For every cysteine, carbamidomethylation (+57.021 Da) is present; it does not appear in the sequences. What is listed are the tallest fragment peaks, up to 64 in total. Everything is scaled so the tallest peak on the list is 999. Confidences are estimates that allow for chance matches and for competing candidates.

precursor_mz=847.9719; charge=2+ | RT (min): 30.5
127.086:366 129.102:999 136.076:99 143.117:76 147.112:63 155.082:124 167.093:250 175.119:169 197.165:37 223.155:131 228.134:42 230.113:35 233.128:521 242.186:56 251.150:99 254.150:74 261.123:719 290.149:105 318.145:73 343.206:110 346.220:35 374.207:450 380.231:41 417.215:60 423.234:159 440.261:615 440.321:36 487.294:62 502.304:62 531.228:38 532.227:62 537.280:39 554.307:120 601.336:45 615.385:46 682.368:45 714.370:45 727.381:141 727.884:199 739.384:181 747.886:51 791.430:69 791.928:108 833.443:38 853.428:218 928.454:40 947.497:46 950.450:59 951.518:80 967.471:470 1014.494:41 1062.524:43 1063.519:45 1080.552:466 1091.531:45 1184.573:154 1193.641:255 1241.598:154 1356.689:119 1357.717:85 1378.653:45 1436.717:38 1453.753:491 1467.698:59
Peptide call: IKPYLLNNGQNPPAR
Probability correct: 99%
Modified residues: none
Calculated monoisotopic mass: 1693.9264 Da
Share of listed intensity explained: 63%
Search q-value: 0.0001
Measured neutral mass: 1693.929 Da
Stretches of unproven order: P13-A14
Fragment matches: 136.076 [imm. Y], 175.119 [y1], 228.134 [int(LN)], 233.128 [int(PY-CO)], 242.186 [b2], 261.123 [int(PY)], 343.206 [y3], 374.207 [int(PYL)], 423.234 [y4-NH3], 440.261 [y4], 487.294 [int(PYLL)], 502.304 [b4], 537.280 [y5-NH3], 554.307 [y5], 601.336 [int(PYLLN)], 615.385 [b5], 682.368 [y6], 727.381 [y13 2+], 727.884 [y13 2+ isotope], 739.384 [y7], 791.430 [y14 2+], 791.928 [y14 2+ isotope], 853.428 [y8], 950.450 [y9-NH3], 967.471 [y9], 1063.519 [y10-NH3], 1080.552 [y10], 1193.641 [y11], 1356.689 [y12], 1436.717 [y13-NH3], 1453.753 [y13]

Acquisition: The sample was obtained from Escherichia coli. Digestion protease: trypsin. MS/MS on Q Exactive, fragmentation by HCD.